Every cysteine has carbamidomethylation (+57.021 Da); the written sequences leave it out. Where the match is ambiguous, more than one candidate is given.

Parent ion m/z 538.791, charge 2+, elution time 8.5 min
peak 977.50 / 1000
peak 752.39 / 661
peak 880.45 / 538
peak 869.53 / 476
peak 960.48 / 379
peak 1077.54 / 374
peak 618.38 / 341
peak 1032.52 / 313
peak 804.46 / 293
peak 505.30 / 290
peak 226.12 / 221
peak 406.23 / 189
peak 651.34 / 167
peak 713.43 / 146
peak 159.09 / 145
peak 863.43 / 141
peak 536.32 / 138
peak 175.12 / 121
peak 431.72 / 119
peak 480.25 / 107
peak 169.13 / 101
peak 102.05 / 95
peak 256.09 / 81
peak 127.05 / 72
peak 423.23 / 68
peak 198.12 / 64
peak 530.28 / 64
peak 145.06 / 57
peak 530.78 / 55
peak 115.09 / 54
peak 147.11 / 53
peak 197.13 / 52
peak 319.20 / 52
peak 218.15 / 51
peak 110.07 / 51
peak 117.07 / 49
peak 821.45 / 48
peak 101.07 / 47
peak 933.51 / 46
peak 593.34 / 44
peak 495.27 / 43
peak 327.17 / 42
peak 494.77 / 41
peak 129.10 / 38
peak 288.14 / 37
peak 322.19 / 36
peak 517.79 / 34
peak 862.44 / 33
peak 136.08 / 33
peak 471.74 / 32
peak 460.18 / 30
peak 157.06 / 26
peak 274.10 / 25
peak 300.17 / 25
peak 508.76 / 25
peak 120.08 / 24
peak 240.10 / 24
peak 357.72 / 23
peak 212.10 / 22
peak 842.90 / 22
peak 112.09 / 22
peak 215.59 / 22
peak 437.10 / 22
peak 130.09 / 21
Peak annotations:
immonium Q	101.07
immonium R-NH3	112.09
immonium F	120.08
a2+	169.13
y1+	175.12
b2+	197.13
int PQ-CO	198.12
int PQ	226.12
y2+	322.19
int PQT	327.17
y3+	423.23
y7-H2O++	431.72
y8-H2O++	480.25
y4+	536.32
y5+	651.34
y6+	752.39
y7-H2O+	862.44
y7+	880.45
y8-NH3+	960.48
y8+	977.50
Top hit: VPQTDLTFR
Confidence in the match: 99%
Alternative assignments: nothing close
PTMs: none; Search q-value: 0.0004; Order taken from the database: none
Probably co-isolated: GSEWLVSTAK [z=2] - b2+ 145.06, y1+ 147.11, y2+ 218.15, b3+ 274.10, y3+ 319.20, y4+ 406.23, b4+ 460.18, y5+ 505.30, y6+ 618.38, y7+ 804.46

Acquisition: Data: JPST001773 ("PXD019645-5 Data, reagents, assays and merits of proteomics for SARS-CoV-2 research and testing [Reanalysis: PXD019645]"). Protein digestion was performed with trypsin. Which instrument? Orbitrap Fusion Lumos.